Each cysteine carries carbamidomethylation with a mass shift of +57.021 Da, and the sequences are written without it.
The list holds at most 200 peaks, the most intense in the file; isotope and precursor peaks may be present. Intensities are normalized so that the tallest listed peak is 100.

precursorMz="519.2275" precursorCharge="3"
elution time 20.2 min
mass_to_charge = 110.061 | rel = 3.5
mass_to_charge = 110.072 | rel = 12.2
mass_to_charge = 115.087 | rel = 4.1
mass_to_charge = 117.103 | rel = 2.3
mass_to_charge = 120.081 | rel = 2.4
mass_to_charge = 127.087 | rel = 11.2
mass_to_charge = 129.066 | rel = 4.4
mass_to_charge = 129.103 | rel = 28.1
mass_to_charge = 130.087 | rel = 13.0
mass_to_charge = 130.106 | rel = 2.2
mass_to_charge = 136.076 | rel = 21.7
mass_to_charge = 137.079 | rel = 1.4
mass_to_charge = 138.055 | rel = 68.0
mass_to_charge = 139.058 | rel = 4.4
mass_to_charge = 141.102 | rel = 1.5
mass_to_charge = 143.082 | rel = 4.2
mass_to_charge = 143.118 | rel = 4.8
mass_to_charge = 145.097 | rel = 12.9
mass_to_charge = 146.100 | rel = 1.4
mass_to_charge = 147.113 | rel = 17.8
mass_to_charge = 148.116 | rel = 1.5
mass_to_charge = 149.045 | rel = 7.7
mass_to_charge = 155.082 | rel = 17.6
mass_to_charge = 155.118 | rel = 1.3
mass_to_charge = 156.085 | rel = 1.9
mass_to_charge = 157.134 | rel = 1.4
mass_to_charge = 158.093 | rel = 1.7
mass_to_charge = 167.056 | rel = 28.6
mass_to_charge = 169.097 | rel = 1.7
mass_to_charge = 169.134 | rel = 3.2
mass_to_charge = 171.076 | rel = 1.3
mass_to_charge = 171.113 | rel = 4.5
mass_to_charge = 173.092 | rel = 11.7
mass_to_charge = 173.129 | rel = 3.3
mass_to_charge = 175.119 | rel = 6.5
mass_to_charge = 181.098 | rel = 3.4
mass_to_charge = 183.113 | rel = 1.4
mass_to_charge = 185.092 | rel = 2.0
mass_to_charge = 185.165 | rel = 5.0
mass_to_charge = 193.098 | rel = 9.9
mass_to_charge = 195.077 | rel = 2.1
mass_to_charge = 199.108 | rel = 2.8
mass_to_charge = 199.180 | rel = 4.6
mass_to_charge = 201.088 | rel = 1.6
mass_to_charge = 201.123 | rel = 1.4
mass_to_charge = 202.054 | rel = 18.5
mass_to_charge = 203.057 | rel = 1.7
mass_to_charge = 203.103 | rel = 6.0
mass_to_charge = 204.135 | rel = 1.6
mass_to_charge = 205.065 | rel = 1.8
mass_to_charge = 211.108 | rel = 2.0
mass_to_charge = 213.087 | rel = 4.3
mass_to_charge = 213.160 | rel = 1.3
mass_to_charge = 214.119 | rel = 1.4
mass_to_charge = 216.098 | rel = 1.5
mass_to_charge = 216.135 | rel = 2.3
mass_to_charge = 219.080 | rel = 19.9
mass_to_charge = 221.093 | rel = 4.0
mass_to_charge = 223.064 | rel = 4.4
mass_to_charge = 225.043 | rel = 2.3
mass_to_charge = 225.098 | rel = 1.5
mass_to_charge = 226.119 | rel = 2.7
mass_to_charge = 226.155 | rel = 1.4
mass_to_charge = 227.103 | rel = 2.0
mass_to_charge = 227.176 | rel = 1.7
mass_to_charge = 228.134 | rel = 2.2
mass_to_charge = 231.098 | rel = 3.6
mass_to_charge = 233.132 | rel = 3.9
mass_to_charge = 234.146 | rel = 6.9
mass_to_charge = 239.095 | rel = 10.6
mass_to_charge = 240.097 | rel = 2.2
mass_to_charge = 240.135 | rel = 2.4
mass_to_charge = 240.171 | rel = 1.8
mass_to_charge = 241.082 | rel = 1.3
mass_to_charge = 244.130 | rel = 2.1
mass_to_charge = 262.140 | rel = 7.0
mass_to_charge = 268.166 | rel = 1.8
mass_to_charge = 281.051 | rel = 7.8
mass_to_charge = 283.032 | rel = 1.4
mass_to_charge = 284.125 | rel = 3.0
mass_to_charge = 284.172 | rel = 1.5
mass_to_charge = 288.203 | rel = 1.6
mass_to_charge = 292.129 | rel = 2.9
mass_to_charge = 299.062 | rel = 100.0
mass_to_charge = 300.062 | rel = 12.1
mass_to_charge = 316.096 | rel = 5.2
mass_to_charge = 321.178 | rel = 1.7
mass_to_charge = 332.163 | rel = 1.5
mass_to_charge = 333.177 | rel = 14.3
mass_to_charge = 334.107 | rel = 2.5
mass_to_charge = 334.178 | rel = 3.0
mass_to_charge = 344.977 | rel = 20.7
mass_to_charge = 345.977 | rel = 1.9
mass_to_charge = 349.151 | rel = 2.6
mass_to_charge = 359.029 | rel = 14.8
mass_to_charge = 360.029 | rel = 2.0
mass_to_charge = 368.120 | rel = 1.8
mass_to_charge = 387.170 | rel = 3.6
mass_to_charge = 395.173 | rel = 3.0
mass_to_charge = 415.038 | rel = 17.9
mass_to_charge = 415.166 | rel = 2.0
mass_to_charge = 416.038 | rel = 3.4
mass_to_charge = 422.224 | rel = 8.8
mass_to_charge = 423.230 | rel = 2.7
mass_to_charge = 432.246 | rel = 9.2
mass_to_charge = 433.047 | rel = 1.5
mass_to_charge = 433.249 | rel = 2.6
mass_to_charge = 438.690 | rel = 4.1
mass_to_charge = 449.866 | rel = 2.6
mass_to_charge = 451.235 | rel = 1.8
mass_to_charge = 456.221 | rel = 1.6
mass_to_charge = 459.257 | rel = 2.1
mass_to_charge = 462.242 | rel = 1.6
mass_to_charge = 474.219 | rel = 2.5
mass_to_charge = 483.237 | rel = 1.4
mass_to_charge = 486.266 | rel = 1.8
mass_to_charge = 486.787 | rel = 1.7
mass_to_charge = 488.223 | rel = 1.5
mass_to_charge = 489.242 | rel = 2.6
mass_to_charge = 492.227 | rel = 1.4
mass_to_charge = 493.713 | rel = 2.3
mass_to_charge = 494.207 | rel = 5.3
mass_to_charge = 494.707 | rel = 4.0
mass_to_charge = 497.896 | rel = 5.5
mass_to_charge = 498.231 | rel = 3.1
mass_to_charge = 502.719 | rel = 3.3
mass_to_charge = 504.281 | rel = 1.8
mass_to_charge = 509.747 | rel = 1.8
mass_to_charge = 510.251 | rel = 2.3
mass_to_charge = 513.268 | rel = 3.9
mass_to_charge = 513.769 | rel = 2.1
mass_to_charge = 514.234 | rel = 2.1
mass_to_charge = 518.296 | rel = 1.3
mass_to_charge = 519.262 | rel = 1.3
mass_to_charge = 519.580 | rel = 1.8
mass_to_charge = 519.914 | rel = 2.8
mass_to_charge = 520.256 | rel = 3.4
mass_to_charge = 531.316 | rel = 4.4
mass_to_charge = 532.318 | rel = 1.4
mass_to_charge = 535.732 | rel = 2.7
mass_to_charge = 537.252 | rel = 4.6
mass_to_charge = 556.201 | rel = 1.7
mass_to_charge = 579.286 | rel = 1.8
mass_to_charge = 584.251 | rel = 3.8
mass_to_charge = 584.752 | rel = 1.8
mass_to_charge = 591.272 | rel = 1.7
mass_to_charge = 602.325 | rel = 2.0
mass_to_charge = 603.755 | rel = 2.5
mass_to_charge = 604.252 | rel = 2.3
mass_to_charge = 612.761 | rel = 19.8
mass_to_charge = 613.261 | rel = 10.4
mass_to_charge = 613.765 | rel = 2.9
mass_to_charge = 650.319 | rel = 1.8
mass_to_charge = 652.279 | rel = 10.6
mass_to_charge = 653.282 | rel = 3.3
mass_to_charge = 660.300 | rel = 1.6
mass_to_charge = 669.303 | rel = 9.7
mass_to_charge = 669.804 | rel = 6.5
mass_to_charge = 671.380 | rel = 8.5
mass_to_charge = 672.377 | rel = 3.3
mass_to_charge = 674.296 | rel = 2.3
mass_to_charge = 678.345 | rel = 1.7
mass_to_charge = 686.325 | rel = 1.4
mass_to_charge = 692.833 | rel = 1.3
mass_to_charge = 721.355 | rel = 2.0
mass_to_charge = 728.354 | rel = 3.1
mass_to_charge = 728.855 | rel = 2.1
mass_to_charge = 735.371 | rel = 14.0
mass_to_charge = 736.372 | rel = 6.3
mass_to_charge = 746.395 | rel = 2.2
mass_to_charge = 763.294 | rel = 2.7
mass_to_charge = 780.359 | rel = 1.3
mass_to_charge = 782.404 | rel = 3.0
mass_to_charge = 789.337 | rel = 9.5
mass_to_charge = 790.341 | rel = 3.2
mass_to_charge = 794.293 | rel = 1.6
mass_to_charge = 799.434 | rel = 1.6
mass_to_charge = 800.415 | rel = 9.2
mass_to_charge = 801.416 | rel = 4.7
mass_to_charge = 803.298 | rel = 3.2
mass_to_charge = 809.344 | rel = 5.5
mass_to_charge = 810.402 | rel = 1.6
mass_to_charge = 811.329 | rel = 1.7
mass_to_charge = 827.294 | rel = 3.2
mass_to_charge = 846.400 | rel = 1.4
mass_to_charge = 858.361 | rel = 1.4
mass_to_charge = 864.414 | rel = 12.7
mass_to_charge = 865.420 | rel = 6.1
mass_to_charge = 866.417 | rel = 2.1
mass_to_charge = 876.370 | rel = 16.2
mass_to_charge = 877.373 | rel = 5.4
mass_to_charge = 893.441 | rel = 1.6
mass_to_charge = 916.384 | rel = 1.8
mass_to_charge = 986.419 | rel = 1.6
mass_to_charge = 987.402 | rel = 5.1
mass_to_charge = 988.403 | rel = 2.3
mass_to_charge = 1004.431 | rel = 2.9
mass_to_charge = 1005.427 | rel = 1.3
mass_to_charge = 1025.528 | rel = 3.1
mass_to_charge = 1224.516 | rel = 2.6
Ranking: {"AM(ox)IGYQSHDDTSSK": "99%"}
Modified residues: oxidation on M2
Elemental formula: C63H98N18O26S
Precursor mass error: -0.9 ppm
Matched intensity: 31%
Taxon: Sparus aurata
Neutral mass: 1554.661 Da
Annotated peaks: imm. H 110.072 | y1-H2O 129.103 | y1-NH3 130.087 | y1-H2O isotope 130.106 | imm. Y 136.076 | imm. Y isotope 137.079 | y1 147.113 | y1 isotope 148.116 | b2-CH4SO 155.082 | b2-CH4SO isotope 156.085 | y4-NH3++ 203.103 | y2-H2O 216.135 | b2 219.080 | y2 234.146 | b3-CH4SO 268.166 | y3 321.178 | b3 332.163 | IGY internal 334.178 | GYQ internal 349.151 | HDD internal 368.120 | y7++ 395.173 | y4 422.224 | y4 isotope 423.230 | y8++ 438.690 | y9-H2O++ 493.713 | y9-NH3++ 494.207 | y9-NH3++ isotope 494.707 | parent-CH4SO+++ 497.896 | parent-CH4SO+++ isotope 498.231 | y9++ 502.719 | y5 537.252 | y10++ 584.251 | y10++ isotope 584.752 | y11-H2O++ 603.755 | y11-H2O++ isotope 604.252 | y11++ 612.761 | y11++ isotope 613.261 | y11++ 2nd isotope 613.765 | y6 652.279 | y6 isotope 653.282 | y12-H2O++ 660.300 | y12++ 669.303 | y12++ isotope 669.804 | y7 789.337 | y7 isotope 790.341 | y8-H2O 858.361 | y8 876.370 | y8 isotope 877.373 | y9-H2O 986.419 | y9-NH3 987.402 | y9-NH3 isotope 988.403 | y9 1004.431 | y9 isotope 1005.427 | y11 1224.516

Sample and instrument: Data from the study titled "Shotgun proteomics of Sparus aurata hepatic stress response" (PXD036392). The sample material stems from Sparus aurata. Label-free shotgun proteomics of gilthead seabream liver to characterise the hepatic stress response. Three separate trials (overcrowding, repeated net handling with air exposure, and hypoxia) each compared a control group with a challenged group in triplicate tanks, with two fish sampled per tank. Experimental condition: material: liver; trial: overcrowding; time: 54 days. The digest was prepared with trypsin. Source instrument: Q Exactive.